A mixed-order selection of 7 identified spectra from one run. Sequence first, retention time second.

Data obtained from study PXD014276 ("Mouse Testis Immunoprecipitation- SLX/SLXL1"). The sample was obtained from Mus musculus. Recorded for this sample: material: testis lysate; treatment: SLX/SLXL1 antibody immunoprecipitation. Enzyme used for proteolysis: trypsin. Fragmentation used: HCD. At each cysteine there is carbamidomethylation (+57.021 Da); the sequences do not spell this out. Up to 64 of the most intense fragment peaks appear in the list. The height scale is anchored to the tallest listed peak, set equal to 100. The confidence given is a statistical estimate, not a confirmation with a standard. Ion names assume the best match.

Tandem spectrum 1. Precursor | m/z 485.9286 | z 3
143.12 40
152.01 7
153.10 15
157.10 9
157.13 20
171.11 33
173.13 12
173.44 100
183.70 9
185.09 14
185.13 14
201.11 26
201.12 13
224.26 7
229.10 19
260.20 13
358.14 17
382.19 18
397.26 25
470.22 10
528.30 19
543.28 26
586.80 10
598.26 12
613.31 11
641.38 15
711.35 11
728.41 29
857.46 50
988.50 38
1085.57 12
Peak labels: 260.20 is y2 +LK | 397.26 is y3 +H | 528.30 is y4 +M | 641.38 is y5 +L | 728.41 is y6 +S | 857.46 is y7 +E | 988.50 is y8 +M | 1085.57 is y9 +P | 543.28 is y9^2 | 586.80 is y10^2 +S | 171.11 is b2 +VA | 153.10 is b2-H2O | 143.12 is a2 | 157.10 is int. SP-CO | 157.13 is int. AI-CO | 173.13 is int. IS-CO | 185.09 is int. SP | 185.13 is int. AI | 201.11 is int. PM-CO | 201.12 is int. IS | 229.10 is int. PM | 358.14 is int. PME | 382.19 is int. LMH
Peptide: VAISPMESLMHLK [0.99]
Eluted at 108.6 min

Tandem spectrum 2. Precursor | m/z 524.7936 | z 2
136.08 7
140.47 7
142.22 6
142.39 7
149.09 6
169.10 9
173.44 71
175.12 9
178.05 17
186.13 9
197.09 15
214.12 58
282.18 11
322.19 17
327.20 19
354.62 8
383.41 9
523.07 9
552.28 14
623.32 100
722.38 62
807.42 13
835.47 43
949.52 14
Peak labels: 175.12 is y1 +R | 322.19 is y2 +F | 552.28 is y4 +TE | 623.32 is y5 +A | 722.38 is y6 +V | 835.47 is y7 +L | 214.12 is b2 +VN | 327.20 is b3 +L | 197.09 is b2-NH3 | 186.13 is a2
Peptide: VNLVATEFR [0.99]
Eluted at 86.3 min

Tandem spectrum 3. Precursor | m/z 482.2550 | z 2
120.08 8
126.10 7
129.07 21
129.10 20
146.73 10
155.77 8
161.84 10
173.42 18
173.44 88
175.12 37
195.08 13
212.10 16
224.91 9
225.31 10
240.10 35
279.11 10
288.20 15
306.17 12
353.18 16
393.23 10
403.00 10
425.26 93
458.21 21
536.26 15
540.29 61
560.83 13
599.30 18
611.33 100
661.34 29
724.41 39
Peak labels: 175.12 is y1 +R | 288.20 is y2 +L | 425.26 is y3 +H | 540.29 is y4 +D | 611.33 is y5 +A | 306.17 is y5^2 | 724.41 is y6 +L | 240.10 is b2 +[Gln->pyro-Glu]-QQ | 353.18 is b3 +L | 212.10 is a2
Peptide: [Gln->pyro-Glu]-QQLADHLR [0.99]
Eluted at 62.3 min

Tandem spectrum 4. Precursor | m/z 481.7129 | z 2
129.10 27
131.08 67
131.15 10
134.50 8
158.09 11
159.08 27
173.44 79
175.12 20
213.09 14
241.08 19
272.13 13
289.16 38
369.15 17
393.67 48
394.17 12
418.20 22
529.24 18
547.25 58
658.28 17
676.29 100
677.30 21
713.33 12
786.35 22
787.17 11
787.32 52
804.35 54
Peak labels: 175.12 is y1 +R | 289.16 is y2 +N | 418.20 is y3 +E | 547.25 is y4 +E | 676.29 is y5 +E | 804.35 is y6 +Q | 159.08 is b2 +SA | 158.09 is y1-NH3 | 272.13 is y2-NH3 | 529.24 is y4-H2O | 658.28 is y5-H2O | 787.32 is y6-NH3 | 393.67 is y6-H2O^2 | 394.17 is y6-NH3^2 | 131.08 is a2
Peptide: SAQEEENR [0.99]
Eluted at 20.1 min

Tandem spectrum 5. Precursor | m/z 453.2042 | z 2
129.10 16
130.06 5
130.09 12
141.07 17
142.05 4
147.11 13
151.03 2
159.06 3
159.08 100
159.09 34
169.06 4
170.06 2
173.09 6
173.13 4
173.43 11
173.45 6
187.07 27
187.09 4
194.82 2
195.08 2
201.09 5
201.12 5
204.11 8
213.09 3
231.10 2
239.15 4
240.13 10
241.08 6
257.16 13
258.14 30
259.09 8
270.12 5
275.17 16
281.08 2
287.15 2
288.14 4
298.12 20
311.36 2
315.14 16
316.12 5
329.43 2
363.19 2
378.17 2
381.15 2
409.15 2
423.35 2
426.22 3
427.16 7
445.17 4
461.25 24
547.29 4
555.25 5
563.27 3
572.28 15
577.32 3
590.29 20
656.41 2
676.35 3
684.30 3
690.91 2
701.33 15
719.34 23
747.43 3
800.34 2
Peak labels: 147.11 is y1 +K | 275.17 is y2 +Q | 461.25 is y3 +W | 590.29 is y4 +E | 719.34 is y5 +E | 187.07 is b2 +DA | 316.12 is b3 +E | 129.10 is y1-H2O | 130.09 is y1-NH3 | 257.16 is y2-H2O | 258.14 is y2-NH3 | 572.28 is y4-H2O | 701.33 is y5-H2O | 169.06 is b2-H2O | 159.08 is a2 | 173.09 is int. AE-CO | 201.09 is int. AE | 231.10 is int. EE-CO | 241.08 is int. EE-H2O | 259.09 is int. EE | 287.15 is int. WQ-CO | 315.14 is int. WQ | 159.09 is W immonium
Peptide: DAEEWQK [0.98]
Eluted at 44.6 min

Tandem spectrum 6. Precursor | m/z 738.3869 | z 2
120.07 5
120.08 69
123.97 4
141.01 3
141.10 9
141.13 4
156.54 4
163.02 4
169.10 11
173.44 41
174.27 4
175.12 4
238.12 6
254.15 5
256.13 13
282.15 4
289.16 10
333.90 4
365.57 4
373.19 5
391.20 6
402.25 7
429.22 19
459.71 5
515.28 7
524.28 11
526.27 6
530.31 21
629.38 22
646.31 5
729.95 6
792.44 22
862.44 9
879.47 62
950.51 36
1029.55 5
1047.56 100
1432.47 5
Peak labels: 175.12 is y1 +R | 289.16 is y2 +N | 402.25 is y3 +I | 530.31 is y4 +Q | 629.38 is y5 +V | 792.44 is y6 +Y | 879.47 is y7 +S | 950.51 is y8 +A | 1047.56 is y9 +P | 524.28 is y9^2 | 282.15 is b3 +[Gln->pyro-Glu]-QGI | 429.22 is b4 +F | 526.27 is b5 +P | 862.44 is y7-NH3 | 1029.55 is y9-H2O | 515.28 is y9-H2O^2 | 254.15 is a3 | 141.10 is int. PA-CO | 169.10 is int. PA | 238.12 is int. PAS-H2O | 256.13 is int. PAS | 391.20 is int. YVQ | 120.08 is F immonium
Peptide: [Gln->pyro-Glu]-QGIFPASYVQINR [0.99]
Eluted at 137.8 min

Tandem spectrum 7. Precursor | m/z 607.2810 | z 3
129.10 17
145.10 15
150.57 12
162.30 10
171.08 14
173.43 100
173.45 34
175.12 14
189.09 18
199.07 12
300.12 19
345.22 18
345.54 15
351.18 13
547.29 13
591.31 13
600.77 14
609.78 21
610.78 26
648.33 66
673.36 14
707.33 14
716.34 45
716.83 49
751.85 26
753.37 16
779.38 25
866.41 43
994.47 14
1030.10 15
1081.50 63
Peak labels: 175.12 is y1 +R | 591.31 is y5 | 648.33 is y6 +G | 779.38 is y7 +M | 866.41 is y8 +S | 994.47 is y9 +Q | 1081.50 is y10 +S | 609.78 is y11^2 +H | 716.34 is y14^2 +GGV | 751.85 is y15^2 +A | 600.77 is y11-H2O^2 | 707.33 is y14-H2O^2 | 199.07 is b2-H2O | 300.12 is b3-H2O | 189.09 is a2 | 351.18 is int. GGVH
Peptide: ESTAGGVHSQSMGSELSR [0.99]
Eluted at 47.7 min